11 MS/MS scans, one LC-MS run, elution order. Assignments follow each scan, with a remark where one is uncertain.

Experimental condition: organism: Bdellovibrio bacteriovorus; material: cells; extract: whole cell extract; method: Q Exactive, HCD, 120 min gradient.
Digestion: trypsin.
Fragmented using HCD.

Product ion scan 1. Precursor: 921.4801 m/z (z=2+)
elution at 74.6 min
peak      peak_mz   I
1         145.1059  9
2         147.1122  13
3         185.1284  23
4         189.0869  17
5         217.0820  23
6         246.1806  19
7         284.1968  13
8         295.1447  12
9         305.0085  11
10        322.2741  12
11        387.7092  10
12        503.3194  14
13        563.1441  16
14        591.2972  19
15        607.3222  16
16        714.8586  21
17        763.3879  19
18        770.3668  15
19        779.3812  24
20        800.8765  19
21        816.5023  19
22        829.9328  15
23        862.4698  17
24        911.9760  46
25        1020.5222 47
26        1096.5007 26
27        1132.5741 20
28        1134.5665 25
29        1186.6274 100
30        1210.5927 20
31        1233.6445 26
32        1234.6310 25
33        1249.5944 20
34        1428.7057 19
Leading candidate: IAVEGHTDSDAIQSGLVK as its M+2 isotope
Match confidence: probable, 90%
Competing matches: -
Annotation: y1 at 147.1122, b2 at 185.1284, y2 at 246.1806, b3 at 284.1968, y5 at 503.3194, b6 at 607.3222, y15-17(2+) at 770.3668, parent-17(2+) at 911.9760, b11 at 1096.5007, y11 at 1132.5741, y12 at 1233.6445

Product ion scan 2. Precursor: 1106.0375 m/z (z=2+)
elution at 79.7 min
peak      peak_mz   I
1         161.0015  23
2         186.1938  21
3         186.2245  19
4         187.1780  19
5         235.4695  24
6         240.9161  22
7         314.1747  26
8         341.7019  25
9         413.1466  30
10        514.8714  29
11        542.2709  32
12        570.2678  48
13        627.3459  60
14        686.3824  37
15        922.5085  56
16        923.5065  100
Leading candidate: GEFHVTLEQSC[Carbamidomethyl]PPTPGQPTK as its M+1 isotope
Match confidence: uncertain, 60%
Competing matches: anything else (uncertain, 40%)
Annotation: a5 at 542.2709, b5 at 570.2678, y6 at 627.3459, y9 at 922.5085, y9+i at 923.5065

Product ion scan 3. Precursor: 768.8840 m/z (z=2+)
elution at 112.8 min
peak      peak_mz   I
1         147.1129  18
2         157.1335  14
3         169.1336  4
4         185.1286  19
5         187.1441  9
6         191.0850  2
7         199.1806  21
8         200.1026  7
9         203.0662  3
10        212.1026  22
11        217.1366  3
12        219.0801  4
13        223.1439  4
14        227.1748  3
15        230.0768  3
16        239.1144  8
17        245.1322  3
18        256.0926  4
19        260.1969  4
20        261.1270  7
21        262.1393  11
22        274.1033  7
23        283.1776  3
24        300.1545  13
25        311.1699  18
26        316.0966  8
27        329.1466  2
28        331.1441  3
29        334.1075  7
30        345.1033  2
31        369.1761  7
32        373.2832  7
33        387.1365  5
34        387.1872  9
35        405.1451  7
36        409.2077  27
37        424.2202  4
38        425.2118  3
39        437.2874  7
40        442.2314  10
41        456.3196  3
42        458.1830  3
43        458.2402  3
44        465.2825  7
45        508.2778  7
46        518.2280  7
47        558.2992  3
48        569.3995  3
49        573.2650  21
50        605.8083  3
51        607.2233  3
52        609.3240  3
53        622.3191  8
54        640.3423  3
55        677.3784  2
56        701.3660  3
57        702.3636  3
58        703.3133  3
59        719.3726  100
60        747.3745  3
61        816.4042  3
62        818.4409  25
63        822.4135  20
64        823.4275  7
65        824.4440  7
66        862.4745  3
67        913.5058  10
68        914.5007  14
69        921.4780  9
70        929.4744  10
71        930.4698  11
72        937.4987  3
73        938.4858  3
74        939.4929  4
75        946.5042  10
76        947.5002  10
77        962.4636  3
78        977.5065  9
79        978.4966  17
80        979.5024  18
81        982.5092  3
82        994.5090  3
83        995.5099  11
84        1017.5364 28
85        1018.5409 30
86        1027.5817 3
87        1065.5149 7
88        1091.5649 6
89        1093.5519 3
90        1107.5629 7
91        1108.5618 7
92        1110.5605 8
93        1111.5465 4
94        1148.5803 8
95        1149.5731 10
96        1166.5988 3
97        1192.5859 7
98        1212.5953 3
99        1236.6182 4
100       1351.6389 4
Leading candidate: LADSMAQVPNVFDK as its M+2 isotope
Match confidence: secure, 99%
Competing matches: -
Annotation: y1 at 147.1129, a2 at 157.1335, b2 at 185.1286, int ADS-18 at 256.0926, y2 at 262.1393, int ADS at 274.1033, b3 at 300.1545, int VPN at 311.1699, int DSM-18 at 316.0966, int MAQ at 331.1441, int DSM at 334.1075, b4-18 at 369.1761, b4 at 387.1872, int ADSM at 405.1451, y3 at 409.2077, int PNVF at 458.2402, y4 at 508.2778, b5 at 518.2280, int PNVFD at 573.2650, y5 at 622.3191, y6-18 at 701.3660, y6-18+i at 702.3636, y6 at 719.3726, y7 at 818.4409, y8-17 at 929.4744, y8-17+i at 930.4698, y8 at 946.5042, y8+i at 947.5002, y9 at 1017.5364, y9+i at 1018.5409, y10 at 1148.5803

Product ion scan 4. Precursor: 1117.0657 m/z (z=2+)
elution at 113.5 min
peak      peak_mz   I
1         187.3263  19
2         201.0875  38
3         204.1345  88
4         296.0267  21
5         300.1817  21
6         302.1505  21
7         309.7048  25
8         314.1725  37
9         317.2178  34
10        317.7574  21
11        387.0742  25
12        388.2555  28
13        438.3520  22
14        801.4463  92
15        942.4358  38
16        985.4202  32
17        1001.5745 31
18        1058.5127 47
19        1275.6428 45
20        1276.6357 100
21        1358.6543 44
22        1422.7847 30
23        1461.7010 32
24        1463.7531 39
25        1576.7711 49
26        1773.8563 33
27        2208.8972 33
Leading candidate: AEIAGTIDSVNC[Carbamidomethyl]TVGEQVALGK as its M+1 isotope
Match confidence: probable, 90%
Competing matches: -
Annotation: b2 at 201.0875, y2 at 204.1345, b3 at 314.1725, y3 at 317.2178, y4 at 388.2555, y8 at 801.4463, y10 at 1001.5745, y12 at 1275.6428, y12+i at 1276.6357, y15 at 1576.7711, y17-17 at 1773.8563

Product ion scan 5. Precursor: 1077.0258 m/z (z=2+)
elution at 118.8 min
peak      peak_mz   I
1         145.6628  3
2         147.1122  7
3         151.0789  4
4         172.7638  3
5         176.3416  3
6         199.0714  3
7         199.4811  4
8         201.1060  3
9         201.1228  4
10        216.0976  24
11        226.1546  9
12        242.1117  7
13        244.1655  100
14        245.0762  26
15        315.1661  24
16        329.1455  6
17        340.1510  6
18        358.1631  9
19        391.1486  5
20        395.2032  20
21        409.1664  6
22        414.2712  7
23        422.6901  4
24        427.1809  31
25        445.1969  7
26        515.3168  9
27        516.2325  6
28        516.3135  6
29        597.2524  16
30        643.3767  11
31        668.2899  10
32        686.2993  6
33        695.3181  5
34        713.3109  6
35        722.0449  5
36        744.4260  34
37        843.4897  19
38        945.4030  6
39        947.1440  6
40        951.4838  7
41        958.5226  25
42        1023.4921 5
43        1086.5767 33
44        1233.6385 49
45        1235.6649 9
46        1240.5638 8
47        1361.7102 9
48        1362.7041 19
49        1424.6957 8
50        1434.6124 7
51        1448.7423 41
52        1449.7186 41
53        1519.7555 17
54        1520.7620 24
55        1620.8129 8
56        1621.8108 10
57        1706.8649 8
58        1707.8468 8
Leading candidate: EDLSSTASQFQDVTGATGIPK as its M+1 isotope
Match confidence: secure, 99%
Competing matches: -
Annotation: y1 at 147.1122, int LS at 201.1228, int SQ at 216.0976, y2-18 at 226.1546, y2 at 244.1655, b2 at 245.0762, b3-18 at 340.1510, b3 at 358.1631, y4 at 414.2712, b4-18 at 427.1809, b4 at 445.1969, y5 at 515.3168, y7 at 643.3767, b7-18 at 686.2993, y8 at 744.4260, y9 at 843.4897, y10 at 958.5226, y11 at 1086.5767, y12 at 1233.6385, y13 at 1361.7102, y13+i at 1362.7041, y14 at 1448.7423, y15 at 1519.7555, y15+i at 1520.7620, y16 at 1620.8129, y16+i at 1621.8108, y17 at 1707.8468

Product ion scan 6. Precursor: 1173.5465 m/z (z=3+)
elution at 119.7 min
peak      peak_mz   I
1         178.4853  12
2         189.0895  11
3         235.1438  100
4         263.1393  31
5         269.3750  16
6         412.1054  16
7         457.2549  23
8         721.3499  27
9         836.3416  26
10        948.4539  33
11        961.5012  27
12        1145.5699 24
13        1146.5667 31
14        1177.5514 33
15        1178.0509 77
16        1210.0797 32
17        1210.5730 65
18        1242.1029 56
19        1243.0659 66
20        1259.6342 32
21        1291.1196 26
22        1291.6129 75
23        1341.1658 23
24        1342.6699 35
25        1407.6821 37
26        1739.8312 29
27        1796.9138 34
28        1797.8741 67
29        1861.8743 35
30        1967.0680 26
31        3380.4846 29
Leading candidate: YVEENNSVVGAPQMHPEDLPVFDTATAM[Oxidation]PGQR as its M+3 isotope
Match confidence: uncertain, 55%
Competing matches: anything else (uncertain, 45%)
Annotation: a2 at 235.1438, b2 at 263.1393, y4 at 457.2549, b7 at 836.3416, y9 at 948.4539, y21(2+) at 1177.5514, y21(2+)+i at 1178.0509, y11 at 1210.5730, y24(2+) at 1291.1196, y12-18 at 1291.6129, y13-64 at 1342.6699

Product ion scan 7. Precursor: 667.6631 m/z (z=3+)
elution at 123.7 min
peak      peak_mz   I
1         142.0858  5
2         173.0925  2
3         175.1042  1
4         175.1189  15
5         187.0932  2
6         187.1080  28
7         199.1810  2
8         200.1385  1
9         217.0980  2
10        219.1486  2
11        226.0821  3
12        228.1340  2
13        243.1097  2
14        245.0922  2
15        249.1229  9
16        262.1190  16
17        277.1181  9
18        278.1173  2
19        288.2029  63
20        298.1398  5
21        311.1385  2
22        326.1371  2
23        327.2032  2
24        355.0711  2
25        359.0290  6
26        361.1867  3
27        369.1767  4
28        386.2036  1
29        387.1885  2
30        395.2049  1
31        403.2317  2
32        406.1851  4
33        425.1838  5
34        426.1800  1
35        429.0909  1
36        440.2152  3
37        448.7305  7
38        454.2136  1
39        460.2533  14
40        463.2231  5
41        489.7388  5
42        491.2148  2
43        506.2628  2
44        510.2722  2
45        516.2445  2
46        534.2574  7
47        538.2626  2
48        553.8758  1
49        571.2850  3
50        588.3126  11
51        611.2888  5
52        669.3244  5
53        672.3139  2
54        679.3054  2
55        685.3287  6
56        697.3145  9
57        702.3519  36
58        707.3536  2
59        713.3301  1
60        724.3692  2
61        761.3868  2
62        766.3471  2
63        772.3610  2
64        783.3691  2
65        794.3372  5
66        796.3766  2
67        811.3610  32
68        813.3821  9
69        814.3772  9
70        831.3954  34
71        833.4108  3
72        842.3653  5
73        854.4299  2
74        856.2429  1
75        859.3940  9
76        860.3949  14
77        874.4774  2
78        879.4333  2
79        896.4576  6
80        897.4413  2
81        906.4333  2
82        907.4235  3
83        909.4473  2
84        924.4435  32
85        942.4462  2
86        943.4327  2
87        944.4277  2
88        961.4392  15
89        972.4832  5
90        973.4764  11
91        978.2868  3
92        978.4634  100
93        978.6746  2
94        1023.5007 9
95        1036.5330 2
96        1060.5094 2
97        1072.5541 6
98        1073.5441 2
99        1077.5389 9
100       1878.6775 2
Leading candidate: AEK[Carboxymethyl]FYNLVFENQGDLR
Match confidence: favoured, 70%
Competing matches: anything else (outside chance, 30%)
Annotation: a2 at 173.0925, y1 at 175.1189, int NL-28 at 200.1385, int NL at 228.1340, int NQ at 243.1097, int FE-28 at 249.1229, int FE at 277.1181, y2 at 288.2029, int FY at 311.1385, int NLV at 327.2032, b3-18 at 369.1767, y3-17 at 386.2036, b3 at 387.1885, y3 at 403.2317, b6(2+) at 406.1851, int FYN at 425.1838, b7-17(2+) at 454.2136, y4 at 460.2533, y8(2+) at 489.7388, a4 at 506.2628, b4-18 at 516.2445, b4 at 534.2574, int FYNL at 538.2626, y5-17 at 571.2850, y5 at 588.3126, a5 at 669.3244, b5-18 at 679.3054, y6-17 at 685.3287, b5 at 697.3145, y6 at 702.3519, a6 at 783.3691, b6-17 at 794.3372, b6 at 811.3610, y7-18 at 813.3821, y7-17 at 814.3772, y7 at 831.3954, b7-18 at 906.4333, b7-17 at 907.4235, b7 at 924.4435, y8-17 at 961.4392, y8 at 978.4634, b8 at 1023.5007, y9-17 at 1060.5094, y9 at 1077.5389

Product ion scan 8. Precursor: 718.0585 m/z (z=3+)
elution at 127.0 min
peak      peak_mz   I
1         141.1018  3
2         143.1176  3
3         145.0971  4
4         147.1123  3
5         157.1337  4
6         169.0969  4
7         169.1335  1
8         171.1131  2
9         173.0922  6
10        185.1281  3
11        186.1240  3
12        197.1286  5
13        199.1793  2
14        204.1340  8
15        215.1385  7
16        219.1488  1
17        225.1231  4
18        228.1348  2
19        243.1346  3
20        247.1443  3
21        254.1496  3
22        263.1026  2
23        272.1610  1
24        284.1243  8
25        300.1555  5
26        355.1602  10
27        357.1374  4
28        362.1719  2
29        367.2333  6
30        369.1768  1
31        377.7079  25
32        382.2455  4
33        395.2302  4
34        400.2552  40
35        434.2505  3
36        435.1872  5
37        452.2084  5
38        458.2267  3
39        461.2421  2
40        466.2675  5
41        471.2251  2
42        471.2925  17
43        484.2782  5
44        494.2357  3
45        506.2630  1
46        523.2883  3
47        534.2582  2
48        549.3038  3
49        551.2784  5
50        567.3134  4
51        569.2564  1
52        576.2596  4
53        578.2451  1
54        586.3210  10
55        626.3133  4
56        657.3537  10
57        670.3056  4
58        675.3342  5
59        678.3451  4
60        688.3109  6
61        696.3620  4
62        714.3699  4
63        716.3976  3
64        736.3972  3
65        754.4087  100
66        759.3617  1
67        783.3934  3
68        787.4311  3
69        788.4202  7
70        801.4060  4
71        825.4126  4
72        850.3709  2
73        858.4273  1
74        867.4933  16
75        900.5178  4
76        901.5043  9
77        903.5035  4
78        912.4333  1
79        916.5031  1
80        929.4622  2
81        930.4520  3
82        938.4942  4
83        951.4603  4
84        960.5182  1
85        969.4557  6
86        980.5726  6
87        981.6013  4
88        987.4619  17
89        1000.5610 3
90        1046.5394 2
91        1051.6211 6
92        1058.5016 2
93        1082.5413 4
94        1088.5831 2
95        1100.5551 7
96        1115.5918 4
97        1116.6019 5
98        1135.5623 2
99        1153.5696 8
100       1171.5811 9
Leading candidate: ELGLATESEGIAILPADAPVGK as its M+1 isotope
Match confidence: secure, 99%
Competing matches: -
Annotation: int PA-28 at 141.1018, int LG-28 at 143.1176, int AT-28 at 145.0971, y1 at 147.1123, int LA-28 at 157.1337, int PA at 169.0969, int PV-28 at 169.1335, int LG at 171.1131, int AT at 173.0922, int LA at 185.1281, y2-18 at 186.1240, int PV at 197.1286, y2 at 204.1340, a2 at 215.1385, b2-18 at 225.1231, b2 at 243.1346, int PVG at 254.1496, a3 at 272.1610, int PAD at 284.1243, b3 at 300.1555, int PADA at 355.1602, y8(2+) at 377.7079, y4-18 at 382.2455, b4-18 at 395.2302, y4 at 400.2552, y9(2+) at 434.2505, b5-18 at 466.2675, y5 at 471.2925, b5 at 484.2782, int PADAPV at 551.2784, b6-18 at 567.3134, y6 at 586.3210, y7 at 657.3537, b7-18 at 696.3620, b7 at 714.3699, y8-18 at 736.3972, y8 at 754.4087, b8-18 at 783.3934, b8 at 801.4060, y9 at 867.4933, b9-18 at 912.4333, b9 at 930.4520, b10-18 at 969.4557, y10 at 980.5726, b10 at 987.4619, y11 at 1051.6211, b11-18 at 1082.5413, b11 at 1100.5551, b12-18 at 1153.5696, b12 at 1171.5811

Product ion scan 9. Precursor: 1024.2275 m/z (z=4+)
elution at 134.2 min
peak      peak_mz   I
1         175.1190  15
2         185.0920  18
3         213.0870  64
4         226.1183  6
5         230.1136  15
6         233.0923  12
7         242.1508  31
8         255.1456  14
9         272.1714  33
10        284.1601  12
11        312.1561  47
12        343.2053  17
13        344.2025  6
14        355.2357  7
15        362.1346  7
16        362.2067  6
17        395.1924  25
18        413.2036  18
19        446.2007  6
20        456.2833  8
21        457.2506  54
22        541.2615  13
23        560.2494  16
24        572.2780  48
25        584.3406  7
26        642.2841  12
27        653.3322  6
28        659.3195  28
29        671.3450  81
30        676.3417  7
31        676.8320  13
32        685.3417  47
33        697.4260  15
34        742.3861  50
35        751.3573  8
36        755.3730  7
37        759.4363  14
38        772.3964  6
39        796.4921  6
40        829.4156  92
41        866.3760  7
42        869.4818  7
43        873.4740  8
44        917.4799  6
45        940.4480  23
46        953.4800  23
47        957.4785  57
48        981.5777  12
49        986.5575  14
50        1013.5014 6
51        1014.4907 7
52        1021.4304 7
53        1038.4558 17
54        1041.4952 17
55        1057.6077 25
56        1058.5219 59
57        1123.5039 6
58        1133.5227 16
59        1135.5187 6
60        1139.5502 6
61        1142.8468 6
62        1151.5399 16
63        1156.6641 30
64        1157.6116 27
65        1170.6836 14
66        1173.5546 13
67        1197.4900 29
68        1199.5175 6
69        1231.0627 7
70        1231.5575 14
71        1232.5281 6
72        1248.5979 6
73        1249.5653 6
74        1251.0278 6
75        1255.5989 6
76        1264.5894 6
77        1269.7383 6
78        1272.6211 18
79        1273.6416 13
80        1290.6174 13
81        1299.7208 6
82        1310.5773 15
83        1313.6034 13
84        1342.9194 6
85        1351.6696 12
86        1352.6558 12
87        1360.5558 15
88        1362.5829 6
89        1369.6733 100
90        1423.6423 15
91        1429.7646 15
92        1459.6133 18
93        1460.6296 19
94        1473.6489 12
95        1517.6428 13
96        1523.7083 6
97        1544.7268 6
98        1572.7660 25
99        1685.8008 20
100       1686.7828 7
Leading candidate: YSEPSFNNVIITDDN[Deamidated]GRQFFDYVPDVTQSAVDNAPR as its M+2 isotope
Match confidence: favoured, 70%
Competing matches: YSEPSFNNVIITDDNGRQFFDYVPDVTQSAVDNAPR as its M+3 isotope (outside chance, 10%); YSEPSFNNVIITDDNGRQ[Deamidated]FFDYVPDVTQSAVDNAPR as its M+2 isotope (outside chance, 5%)
Annotation (first sequence): y1 at 175.1190, int PS at 185.0920, int PD at 213.0870, int TQ at 230.1136, b2-18 at 233.0923, y2-17 at 255.1456, y2 at 272.1714, int VPD at 312.1561, y3 at 343.2053, b3-18 at 362.1346, int PDVT at 413.2036, y4 at 457.2506, int PDVTQ at 541.2615, int PSFNN at 560.2494, y5 at 572.2780, y6-18 at 653.3322, int PSFNNV at 659.3195, y6 at 671.3450, y13-18(2+) at 676.3417, y13-17(2+) at 676.8320, y13(2+) at 685.3417, y7 at 742.3861, y8 at 829.4156, y9-17 at 940.4480, y9 at 957.4785, b9-17 at 1021.4304, b9 at 1038.4558, y10-17 at 1041.4952, y10 at 1058.5219, b10-18 at 1133.5227, b10 at 1151.5399, y11 at 1157.6116, b20(2+) at 1173.5546, b21(2+) at 1231.0627, b21(2+)+i at 1231.5575, y12-17 at 1255.5989, y12 at 1272.6211, y13-18 at 1351.6696, y13-17 at 1352.6558, y13 at 1369.6733

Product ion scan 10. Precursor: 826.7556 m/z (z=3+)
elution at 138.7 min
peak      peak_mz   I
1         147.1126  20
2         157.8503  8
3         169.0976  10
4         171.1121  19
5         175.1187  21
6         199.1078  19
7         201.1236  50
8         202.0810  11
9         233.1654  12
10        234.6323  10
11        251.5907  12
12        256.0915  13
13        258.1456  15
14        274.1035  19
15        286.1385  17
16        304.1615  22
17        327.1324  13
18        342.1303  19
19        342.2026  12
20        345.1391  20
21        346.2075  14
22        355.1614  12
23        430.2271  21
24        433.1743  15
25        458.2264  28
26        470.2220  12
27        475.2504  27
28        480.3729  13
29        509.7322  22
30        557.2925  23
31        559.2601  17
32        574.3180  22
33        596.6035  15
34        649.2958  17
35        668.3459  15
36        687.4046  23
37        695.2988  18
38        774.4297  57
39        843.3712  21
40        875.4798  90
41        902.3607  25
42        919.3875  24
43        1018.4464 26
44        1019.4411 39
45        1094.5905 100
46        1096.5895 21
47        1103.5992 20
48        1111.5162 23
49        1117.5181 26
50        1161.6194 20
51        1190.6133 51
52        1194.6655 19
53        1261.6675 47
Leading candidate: SNEGVM[Oxidation]EGVVVVASDITSLVEAQK as its M+1 isotope
Match confidence: secure, 99%
Competing matches: -
Annotation: y1 at 147.1126, int VA at 171.1121, int SL at 201.1236, b2 at 202.0810, int ASD-18 at 256.0915, y2-17 at 258.1456, int ASD at 274.1035, int EGV at 286.1385, int LVE at 342.2026, y3 at 346.2075, int EGVM[Oxidation] at 433.1743, y4-17 at 458.2264, y4 at 475.2504, y5-17 at 557.2925, y5 at 574.3180, y6 at 687.4046, y7 at 774.4297, y8 at 875.4798, b9-17 at 902.3607, b9 at 919.3875, b10 at 1018.4464, b10+i at 1019.4411, y10 at 1103.5992, b11 at 1117.5181, y11 at 1190.6133, y12 at 1261.6675

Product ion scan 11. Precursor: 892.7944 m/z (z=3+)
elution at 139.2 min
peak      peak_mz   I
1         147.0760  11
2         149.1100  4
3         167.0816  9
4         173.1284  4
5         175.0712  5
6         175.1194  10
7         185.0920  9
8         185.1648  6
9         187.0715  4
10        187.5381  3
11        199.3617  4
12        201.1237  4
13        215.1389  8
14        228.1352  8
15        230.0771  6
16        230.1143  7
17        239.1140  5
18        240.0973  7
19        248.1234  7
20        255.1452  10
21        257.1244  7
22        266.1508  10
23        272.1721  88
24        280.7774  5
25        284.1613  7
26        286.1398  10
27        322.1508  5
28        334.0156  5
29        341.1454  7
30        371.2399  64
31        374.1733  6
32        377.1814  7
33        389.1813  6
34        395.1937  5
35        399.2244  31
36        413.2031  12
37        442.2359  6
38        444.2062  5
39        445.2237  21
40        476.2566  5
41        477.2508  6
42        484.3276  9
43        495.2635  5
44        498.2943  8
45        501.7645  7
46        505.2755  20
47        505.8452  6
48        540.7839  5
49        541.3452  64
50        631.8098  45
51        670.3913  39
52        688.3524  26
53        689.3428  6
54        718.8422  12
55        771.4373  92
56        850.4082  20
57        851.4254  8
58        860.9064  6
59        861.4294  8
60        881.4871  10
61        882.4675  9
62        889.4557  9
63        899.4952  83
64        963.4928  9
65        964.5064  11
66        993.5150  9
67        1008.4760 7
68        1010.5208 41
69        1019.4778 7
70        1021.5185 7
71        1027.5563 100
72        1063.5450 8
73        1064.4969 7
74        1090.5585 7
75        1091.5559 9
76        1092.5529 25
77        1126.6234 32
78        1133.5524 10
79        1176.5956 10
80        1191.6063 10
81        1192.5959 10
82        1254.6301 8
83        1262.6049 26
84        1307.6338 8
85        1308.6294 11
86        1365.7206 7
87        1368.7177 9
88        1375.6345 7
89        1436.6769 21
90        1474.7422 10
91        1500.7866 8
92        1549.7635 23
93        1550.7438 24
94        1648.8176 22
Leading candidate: SSPSVEPEHLLMELVQQTEGIVPR as its M+1 isotope
Match confidence: secure, 99%
Competing matches: -
Annotation: a2 at 147.0760, int SP-18 at 167.0816, b2 at 175.0712, y1 at 175.1194, int SP at 185.0920, int EG at 187.0715, int VQ at 228.1352, int QT at 230.1143, y2-17 at 255.1452, int QQ at 257.1244, int PSV-18 at 266.1508, y2 at 272.1721, int PSV at 284.1613, b4-18 at 341.1454, y3 at 371.2399, int LME at 374.1733, int EGIV at 399.2244, int PSVE at 413.2031, y4 at 484.3276, y9-18(2+) at 505.2755, y5 at 541.3452, y6 at 670.3913, b13(2+) at 718.8422, y7 at 771.4373, y8-18 at 881.4871, y8-17 at 882.4675, y8 at 899.4952, y9-17 at 1010.5208, y9 at 1027.5563, y10 at 1126.6234, b11 at 1176.5956, b12 at 1307.6338, b12+i at 1308.6294, b13 at 1436.6769, b14 at 1549.7635, b15 at 1648.8176